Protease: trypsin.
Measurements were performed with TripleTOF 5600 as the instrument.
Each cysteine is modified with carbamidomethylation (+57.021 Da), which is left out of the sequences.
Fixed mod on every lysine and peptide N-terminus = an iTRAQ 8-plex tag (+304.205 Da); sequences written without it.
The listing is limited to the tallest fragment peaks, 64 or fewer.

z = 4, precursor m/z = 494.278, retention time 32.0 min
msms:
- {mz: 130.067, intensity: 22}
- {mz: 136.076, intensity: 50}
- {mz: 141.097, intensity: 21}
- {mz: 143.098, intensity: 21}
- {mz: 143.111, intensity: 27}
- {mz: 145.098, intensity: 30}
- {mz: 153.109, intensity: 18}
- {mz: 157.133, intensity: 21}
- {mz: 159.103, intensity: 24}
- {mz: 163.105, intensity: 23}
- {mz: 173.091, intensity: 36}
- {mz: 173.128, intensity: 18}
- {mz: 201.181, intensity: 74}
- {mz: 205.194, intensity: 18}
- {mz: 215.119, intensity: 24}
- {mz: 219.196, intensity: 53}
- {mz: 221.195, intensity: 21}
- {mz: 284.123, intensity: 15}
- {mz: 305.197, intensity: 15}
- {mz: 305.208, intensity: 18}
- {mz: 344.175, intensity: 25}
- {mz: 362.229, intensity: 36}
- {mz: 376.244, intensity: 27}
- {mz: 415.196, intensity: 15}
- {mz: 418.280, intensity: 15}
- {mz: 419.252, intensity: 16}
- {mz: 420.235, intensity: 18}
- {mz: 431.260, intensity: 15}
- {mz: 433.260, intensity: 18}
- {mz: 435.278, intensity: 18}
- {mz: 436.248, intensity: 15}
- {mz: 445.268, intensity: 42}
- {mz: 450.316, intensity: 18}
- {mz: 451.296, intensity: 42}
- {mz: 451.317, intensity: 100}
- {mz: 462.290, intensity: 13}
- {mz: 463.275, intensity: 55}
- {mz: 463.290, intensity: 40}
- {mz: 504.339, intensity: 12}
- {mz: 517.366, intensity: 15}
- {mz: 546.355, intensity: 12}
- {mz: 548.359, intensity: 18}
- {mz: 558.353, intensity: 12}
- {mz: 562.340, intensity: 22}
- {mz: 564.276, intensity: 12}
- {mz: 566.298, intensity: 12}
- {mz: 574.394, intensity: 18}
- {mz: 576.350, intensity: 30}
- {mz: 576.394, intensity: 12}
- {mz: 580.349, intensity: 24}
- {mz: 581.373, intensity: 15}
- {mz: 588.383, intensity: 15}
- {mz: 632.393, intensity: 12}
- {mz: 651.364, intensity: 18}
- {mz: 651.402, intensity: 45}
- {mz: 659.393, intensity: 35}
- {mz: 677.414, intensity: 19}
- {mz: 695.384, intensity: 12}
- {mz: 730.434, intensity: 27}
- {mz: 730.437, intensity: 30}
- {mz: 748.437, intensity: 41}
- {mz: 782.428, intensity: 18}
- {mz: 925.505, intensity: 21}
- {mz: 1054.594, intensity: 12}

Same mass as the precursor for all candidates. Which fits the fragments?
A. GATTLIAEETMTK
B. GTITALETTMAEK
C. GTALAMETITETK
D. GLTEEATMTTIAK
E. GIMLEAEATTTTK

B

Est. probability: 0.99
Peak annotations: 305.208: cleaved tag, 344.175: internal-LET, 362.229: b1+, 435.278: a2+, 445.268: b2-H2O+, 451.317: y1+, 463.275: b2+, 548.359: a3+, 558.353: b3-H2O+, 562.340: y2-H2O+, 576.350: b3+, 580.349: y2+, 651.402: y3+, 659.393: b4-H2O+, 677.414: b4+, 730.437: b5-H2O+, 748.437: b5+, 782.428: y4+